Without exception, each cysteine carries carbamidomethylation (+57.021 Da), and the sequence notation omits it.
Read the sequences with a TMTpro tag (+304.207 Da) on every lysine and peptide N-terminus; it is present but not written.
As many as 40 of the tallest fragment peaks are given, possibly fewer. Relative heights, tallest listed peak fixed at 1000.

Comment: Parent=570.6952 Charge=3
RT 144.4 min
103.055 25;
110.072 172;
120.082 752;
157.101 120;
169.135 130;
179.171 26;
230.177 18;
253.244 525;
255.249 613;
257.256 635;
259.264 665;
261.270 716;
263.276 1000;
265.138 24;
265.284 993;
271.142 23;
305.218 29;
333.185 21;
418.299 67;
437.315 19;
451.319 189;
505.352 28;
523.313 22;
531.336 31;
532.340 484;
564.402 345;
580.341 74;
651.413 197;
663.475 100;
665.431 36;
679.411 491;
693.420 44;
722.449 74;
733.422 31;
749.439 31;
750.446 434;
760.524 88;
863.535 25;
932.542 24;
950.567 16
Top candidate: LNFALSPVIK
Reliability: very high
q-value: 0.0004
Measured neutral mass: 1709.064 Da
Cleavage: one end was not made by the enzyme
Fragment matches:
m/z 451.319: y1
m/z 564.402: y2
m/z 663.475: y3
m/z 760.524: y4
m/z 418.299: b1
m/z 532.340: b2
m/z 679.411: b3
m/z 750.446: b4
m/z 863.535: b5
m/z 950.567: b6
m/z 733.422: b4-NH3
m/z 932.542: b6-H2O
m/z 651.413: a3
m/z 722.449: a4
m/z 120.082: Imm-F

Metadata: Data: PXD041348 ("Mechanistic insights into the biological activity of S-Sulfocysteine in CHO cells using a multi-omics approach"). The sample derives from Cricetulus griseus. Sample details: run type: fraction series; strain: CHO-K1 GS; material: cells; extract: tryptic peptides, high pH reversed-phase fraction; fraction: fraction 4. Proteolysis: trypsin. The experiment used timsTOF Pro as its mass spectrometer.